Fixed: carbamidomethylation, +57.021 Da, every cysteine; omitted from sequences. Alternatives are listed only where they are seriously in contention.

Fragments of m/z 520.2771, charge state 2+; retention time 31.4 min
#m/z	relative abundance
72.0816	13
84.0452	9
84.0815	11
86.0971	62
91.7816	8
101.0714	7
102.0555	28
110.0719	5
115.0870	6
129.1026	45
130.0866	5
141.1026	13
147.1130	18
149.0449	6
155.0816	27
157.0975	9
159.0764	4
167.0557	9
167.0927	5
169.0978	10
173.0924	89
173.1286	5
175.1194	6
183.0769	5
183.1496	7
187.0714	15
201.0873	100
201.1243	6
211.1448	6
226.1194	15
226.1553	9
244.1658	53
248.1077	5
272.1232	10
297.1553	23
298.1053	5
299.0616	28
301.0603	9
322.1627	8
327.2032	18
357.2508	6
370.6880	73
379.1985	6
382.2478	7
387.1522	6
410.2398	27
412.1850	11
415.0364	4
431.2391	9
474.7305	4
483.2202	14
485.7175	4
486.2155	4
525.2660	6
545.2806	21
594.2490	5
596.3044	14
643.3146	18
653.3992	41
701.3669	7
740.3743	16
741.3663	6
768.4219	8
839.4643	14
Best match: AEADPQAIPK
Confidence in the match: 99%
Theoretical neutral mass: 1038.5346 Da
Matched intensity: 62%
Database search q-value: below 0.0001
Protein: Methyl-CpG-binding protein 2 (Mecp2, Q9Z2D6)
Protein's organism: Mus musculus
Assignments:
E-H2O immonium 84.0452
K-NH3 immonium 84.0815
L/I immonium 86.0971
Q immonium 101.0714
E immonium 102.0555
y1-H2O+ 129.1026
y1-NH3+ 130.0866
y1+ 147.1130
int. AD-CO 159.0764
a2+ 173.0924
b2-H2O+ 183.0769
int. IP-CO 183.1496
int. AD 187.0714
b2+ 201.0873
int. IP 211.1448
int. PQ 226.1194
y2-H2O+ 226.1553
y2+ 244.1658
b3+ 272.1232
int. PQA 297.1553
y6++ 327.2032
y3+ 357.2508
b4+ 387.1522
int. PQAI 410.2398
int. ADPQ 412.1850
b6-H2O+ 594.2490
y6+ 653.3992
y7+ 768.4219
y8+ 839.4643

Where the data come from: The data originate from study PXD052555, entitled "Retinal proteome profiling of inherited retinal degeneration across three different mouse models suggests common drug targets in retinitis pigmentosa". Material from Mus musculus was analysed. For digestion, trypsin was used. Acquired on Q Exactive with HCD.